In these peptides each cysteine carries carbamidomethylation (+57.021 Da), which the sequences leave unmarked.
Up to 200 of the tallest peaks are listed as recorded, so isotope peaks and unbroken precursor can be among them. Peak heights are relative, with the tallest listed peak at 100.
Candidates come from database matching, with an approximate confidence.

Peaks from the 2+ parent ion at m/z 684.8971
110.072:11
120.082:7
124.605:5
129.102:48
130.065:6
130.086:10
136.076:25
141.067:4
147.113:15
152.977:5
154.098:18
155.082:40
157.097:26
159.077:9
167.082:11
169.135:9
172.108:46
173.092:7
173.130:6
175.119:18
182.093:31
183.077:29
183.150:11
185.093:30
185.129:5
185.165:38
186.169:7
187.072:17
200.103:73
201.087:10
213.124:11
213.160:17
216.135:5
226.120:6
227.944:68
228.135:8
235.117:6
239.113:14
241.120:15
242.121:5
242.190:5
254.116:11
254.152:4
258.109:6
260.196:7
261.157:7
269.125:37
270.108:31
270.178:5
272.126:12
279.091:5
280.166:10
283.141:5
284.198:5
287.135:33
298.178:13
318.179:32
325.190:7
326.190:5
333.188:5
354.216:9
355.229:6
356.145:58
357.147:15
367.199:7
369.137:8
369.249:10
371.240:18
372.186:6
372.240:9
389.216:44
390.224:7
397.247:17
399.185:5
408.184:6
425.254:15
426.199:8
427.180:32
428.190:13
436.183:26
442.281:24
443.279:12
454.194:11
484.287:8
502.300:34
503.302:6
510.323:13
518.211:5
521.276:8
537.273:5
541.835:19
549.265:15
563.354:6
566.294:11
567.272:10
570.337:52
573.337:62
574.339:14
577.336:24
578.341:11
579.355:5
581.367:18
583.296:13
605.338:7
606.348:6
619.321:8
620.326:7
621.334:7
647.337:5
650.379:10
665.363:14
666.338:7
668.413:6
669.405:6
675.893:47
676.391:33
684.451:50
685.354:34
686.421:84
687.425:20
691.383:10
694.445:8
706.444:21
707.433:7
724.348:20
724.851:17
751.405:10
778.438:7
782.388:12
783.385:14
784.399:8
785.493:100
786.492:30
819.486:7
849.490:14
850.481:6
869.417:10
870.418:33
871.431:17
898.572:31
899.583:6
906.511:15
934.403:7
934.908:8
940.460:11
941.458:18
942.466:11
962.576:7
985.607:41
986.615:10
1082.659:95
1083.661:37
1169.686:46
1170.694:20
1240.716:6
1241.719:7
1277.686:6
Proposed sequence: QASPSIVIALAGNK (prob. 99%)
Share of listed intensity explained: 50% | Residues whose order the peaks leave open: Q1-A2, V7-I8
Interpreted peaks:
147.113  y1
261.157  y2
318.179  y3
389.216  y4
502.300  y5
573.337  y6
785.493  y8
898.572  y9
985.607  y10
1082.659  y11
541.835  y11²⁺
1169.686  y12
200.103  b2
287.135  b3
129.102  y1-H2O
130.086  y1-NH3
372.186  y4-NH3
182.093  b2-H2O
183.077  b2-NH3
269.125  b3-H2O
270.108  b3-NH3
454.194  b5-NH3
566.294  b6-H2O
665.363  b7-H2O
849.490  b9-H2O
962.576  b10-H2O
172.108  a2
675.893  precursor-H2O²⁺
141.067  internal-AS-H2O
157.097  internal-SP-CO
159.077  internal-AS
167.082  internal-SP-H2O
185.093  internal-SP
185.129  internal-IA
185.165  internal-IV-CO
213.160  internal-IV
254.116  internal-SPS-H2O
272.126  internal-SPS
280.166  internal-PSI-H2O
284.198  internal-VIA
298.178  internal-PSI
369.249  internal-IALA
397.247  internal-PSIV
581.367  internal-PSIVIA
186.169  internal-IV-CO+i
503.302  y5+i
574.339  y6+i
676.391  precursor-H2O²⁺+i
786.492  y8+i
899.583  y9+i
986.615  y10+i
1083.661  y11+i
1170.694  y12+i

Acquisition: Species listed for the study: Mus musculus and Heterocephalus glaber. Sample conditions: extract: in-gel tryptic digest. Proteins were cut into peptides with trypsin. Acquisition: HCD on Orbitrap Exploris 480.